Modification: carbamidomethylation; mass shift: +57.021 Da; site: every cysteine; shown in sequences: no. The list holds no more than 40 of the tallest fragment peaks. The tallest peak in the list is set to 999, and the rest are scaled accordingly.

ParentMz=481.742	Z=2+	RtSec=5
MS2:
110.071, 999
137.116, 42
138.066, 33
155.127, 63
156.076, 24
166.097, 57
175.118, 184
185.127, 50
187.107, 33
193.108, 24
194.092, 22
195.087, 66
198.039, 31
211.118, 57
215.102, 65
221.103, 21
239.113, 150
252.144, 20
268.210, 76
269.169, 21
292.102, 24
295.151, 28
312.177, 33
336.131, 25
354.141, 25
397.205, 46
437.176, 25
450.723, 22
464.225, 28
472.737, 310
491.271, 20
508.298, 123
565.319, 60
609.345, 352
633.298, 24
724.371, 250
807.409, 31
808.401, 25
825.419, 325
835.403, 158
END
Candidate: HTDTPVHR
Reliability: 0.99
Calculated mass: 961.4730 Da; Neutral mass: 961.469 Da
Peaks accounted for:
- y1, 175.118
- y2, 312.177
- y4, 508.298
- y5, 609.345
- y6, 724.371
- y7, 825.419
- b2, 239.113
- b3, 354.141
- y2-NH3, 295.151
- y4-NH3, 491.271
- y7-H2O, 807.409
- b2-H2O, 221.103
- b3-H2O, 336.131
- b4-H2O, 437.176
- b6-H2O, 633.298
- a2, 211.118
- precursor-H2O++, 472.737
- Imm-H, 110.071

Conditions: This sample is of Homo sapiens origin. The sample: strain: HEK293; material: cells; extract: total proteome; method: SILAC labelling; fraction: 07. Peptides were produced with trypsin as the protease. Fragmentation mode: HCD.